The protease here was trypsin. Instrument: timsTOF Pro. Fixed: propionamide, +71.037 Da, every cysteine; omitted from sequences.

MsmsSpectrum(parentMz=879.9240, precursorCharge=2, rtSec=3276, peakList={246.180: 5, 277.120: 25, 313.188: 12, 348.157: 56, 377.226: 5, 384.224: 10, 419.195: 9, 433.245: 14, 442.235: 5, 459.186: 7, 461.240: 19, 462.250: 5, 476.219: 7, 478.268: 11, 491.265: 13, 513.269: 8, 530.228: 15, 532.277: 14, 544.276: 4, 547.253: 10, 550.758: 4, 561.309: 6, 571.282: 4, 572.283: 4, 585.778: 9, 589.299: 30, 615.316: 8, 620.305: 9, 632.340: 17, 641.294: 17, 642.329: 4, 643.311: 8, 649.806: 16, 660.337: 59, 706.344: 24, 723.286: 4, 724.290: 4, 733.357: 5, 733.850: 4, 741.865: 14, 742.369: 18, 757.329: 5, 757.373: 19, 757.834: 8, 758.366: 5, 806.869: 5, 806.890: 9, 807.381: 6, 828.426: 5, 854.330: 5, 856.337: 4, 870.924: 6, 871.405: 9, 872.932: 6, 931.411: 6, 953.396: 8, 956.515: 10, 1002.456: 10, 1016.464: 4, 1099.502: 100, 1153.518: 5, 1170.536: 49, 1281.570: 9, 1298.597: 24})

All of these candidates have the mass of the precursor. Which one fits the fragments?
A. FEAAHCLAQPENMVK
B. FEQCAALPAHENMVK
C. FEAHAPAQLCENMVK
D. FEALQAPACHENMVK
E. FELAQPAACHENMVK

D, peptide FEALQAPACHENMVK. Count of matched b and y ions: 11 for A, 10 for B, 10 for C, 22 for D and 18 for E.

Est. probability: 99%
Explained peaks: 246.180 -> y2; 277.120 -> b2; 313.188 -> int. ALQ; 348.157 -> b3; 377.226 -> y3; 384.224 -> int. ALQA; 433.245 -> a4; 461.240 -> b4; 491.265 -> y4; 571.282 -> b5-H2O; 585.778 -> y10++; 589.299 -> b5; 620.305 -> y5; 632.340 -> a6; 641.294 -> y11-NH3++; 642.329 -> b6-H2O; 643.311 -> b6-NH3; 649.806 -> y11++; 660.337 -> b6; 706.344 -> y12++; 723.286 -> int. PACHEN; 733.357 -> y13-NH3++; 741.865 -> y13++; 742.369 -> y13++ isotope; 757.329 -> b13++; 757.373 -> b7; 757.834 -> b13++ isotope; 806.869 -> b14++; 828.426 -> b8; 870.924 -> precursor-H2O++; 871.405 -> precursor-NH3++; 931.411 -> y7; 1002.456 -> b9; 1099.502 -> y9; 1153.518 -> y10-NH3; 1170.536 -> y10; 1281.570 -> y11-NH3; 1298.597 -> y11